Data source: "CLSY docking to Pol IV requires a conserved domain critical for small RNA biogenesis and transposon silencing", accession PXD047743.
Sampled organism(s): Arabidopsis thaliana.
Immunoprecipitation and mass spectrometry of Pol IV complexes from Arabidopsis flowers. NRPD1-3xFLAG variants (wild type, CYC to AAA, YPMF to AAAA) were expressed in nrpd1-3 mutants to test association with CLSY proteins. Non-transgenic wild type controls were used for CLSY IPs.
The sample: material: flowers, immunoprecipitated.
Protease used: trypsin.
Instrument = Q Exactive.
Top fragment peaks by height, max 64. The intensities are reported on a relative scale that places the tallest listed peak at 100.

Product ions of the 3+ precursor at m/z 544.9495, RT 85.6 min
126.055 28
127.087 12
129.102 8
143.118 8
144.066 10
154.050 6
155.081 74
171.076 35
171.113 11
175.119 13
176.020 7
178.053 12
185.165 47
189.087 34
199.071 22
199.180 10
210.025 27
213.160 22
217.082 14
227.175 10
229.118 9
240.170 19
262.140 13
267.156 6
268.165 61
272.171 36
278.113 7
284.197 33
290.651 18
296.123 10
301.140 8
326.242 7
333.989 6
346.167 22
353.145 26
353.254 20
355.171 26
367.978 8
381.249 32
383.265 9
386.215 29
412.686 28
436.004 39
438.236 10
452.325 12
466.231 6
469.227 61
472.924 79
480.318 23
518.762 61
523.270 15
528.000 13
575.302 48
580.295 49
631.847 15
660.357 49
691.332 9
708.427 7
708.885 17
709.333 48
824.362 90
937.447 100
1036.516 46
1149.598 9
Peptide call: ESPGLLVLDEGHNPR (prob. 0.99)
Monoisotopic mass: 1631.8267 Da
Mass error: -0.0 ppm
Precursor neutral mass: 1631.827 Da
Fragment assignments: 127.087 internal PG-CO, 143.118 internal GL-CO, 155.081 internal PG, 171.113 internal GL, 175.119 y1, 185.165 internal LV-CO, 189.087 a2, 199.071 b2-H2O, 199.180 internal LL-CO, 213.160 internal LV, 217.082 b2, 227.175 internal LL, 229.118 internal LD, 262.140 y4²⁺, 268.165 internal PGL, 272.171 y2, 284.197 internal GLL, 290.651 y5²⁺, 296.123 b3-H2O, 326.242 internal LLV, 346.167 y6-H2O²⁺, 353.145 b4-H2O, 355.171 y6²⁺, 381.249 internal PGLL, 383.265 internal GLLV, 386.215 y3, 412.686 y7²⁺, 466.231 b5-H2O, 469.227 y8²⁺, 472.924 y13³⁺, 480.318 internal PGLLV, 518.762 y9²⁺, 523.270 y4, 575.302 y10²⁺, 580.295 y5, 631.847 y11²⁺, 660.357 y12²⁺, 691.332 y6-H2O, 708.885 y13²⁺, 709.333 y6, 824.362 y7, 937.447 y8, 1036.516 y9, 1149.598 y10